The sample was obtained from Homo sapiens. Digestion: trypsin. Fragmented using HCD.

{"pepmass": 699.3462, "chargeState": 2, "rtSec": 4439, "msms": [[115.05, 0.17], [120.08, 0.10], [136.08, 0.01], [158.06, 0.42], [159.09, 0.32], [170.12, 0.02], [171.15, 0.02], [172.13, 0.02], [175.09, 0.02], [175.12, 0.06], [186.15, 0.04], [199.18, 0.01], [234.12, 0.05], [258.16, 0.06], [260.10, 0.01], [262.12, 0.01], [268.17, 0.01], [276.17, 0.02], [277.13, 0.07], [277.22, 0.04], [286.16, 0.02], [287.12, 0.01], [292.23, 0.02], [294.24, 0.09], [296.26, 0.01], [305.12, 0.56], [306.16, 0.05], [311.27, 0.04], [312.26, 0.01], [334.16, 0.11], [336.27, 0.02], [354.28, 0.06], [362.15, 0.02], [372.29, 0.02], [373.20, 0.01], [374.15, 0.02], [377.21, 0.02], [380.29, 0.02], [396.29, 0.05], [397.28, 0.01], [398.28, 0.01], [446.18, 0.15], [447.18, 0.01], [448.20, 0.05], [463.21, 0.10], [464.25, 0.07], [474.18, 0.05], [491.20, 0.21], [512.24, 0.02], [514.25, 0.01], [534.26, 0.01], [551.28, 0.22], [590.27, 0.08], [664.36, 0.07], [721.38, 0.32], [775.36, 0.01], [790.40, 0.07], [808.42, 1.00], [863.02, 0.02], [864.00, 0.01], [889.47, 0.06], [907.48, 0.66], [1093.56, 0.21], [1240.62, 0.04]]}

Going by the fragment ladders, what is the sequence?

The neutral mass is 1396.678 Da for the 2+ precursor at m/z 699.3462.

y-ion series, C-terminus onward, starting at 19.018 (water plus a proton):
y1 175.12: +156.10 = R
y2 276.17: +101.05 = T
y3 377.21: +101.04 = T
y4 464.25: +87.04 = S
y5 551.28: +87.03 = S
y6 664.36: +113.08 = L/I
y7 721.38: +57.02 = G
y8 808.42: +87.04 = S
y9 907.48: +99.06 = V
y10 1093.56: +186.08 = W
y11 1240.62: +147.06 = F
From the last y ion up to MH+: 157.07 = N with the terminal +43.01

The b series is read from the N-terminus and starts from a proton (1.007):
b1 158.06: +157.05 = N with the terminal +43.01
b2 305.12: +147.06 = F
b3 491.20: +186.08 = W
b4 590.27: +99.07 = V

This spectrum was matched to [+43.0058]-NFWVSGLSSTTR, which has a computed mass of 1396.674 Da. The ladders do not distinguish L from I.

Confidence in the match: high, 99%
Ions assigned:
120.08 → Imm-F
158.06 → b1
159.09 → Imm-W
175.12 → y1
258.16 → internal WV-CO
276.17 → y2
277.13 → a2
286.16 → internal WV
287.12 → b2-H2O
305.12 → b2
306.16 → internal FW-CO
334.16 → internal FW
377.21 → y3
463.21 → a3
464.25 → y4
474.18 → b3-NH3
491.20 → b3
534.26 → y5-NH3
551.28 → y5
590.27 → b4
664.36 → y6
721.38 → y7
790.40 → y8-H2O
808.42 → y8
889.47 → y9-H2O
907.48 → y9
1093.56 → y10
1240.62 → y11